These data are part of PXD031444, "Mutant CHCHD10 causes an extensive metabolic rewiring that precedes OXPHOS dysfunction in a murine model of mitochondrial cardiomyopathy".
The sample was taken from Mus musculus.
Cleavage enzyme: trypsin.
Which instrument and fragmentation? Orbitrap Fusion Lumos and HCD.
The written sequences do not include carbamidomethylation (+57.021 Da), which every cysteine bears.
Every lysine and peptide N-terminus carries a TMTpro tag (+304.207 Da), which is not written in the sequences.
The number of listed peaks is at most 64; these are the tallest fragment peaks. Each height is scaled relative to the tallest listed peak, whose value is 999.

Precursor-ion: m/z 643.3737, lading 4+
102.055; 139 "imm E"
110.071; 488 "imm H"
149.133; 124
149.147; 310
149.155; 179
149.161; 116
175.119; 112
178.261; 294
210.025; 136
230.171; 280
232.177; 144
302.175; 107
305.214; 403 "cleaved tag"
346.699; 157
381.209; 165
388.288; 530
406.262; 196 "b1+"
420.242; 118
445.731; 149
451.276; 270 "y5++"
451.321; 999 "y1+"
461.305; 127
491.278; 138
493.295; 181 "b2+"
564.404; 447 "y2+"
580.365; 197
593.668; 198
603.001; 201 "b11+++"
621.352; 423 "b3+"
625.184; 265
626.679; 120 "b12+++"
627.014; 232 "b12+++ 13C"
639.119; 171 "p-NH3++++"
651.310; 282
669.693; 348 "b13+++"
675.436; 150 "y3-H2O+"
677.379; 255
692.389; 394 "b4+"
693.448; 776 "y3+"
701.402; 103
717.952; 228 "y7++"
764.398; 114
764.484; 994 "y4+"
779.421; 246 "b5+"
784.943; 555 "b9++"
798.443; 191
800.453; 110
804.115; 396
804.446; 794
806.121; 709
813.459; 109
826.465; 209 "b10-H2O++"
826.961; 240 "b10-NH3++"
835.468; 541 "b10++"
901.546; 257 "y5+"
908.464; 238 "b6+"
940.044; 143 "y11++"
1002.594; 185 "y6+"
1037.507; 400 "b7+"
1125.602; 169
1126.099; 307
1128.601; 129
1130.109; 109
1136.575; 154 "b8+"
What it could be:
- TSQASEEVKTHAEIK	almost certain, 99%
Monoisotopic mass: 2569.4533 Da
Bonds covered: 14 of 14
Protein: Titin (Ttn, A2ASS6)
Protein positions: 34817-34831
Organism: Mus musculus
Measured neutral mass: 2569.466 Da
Stretches of unproven order: none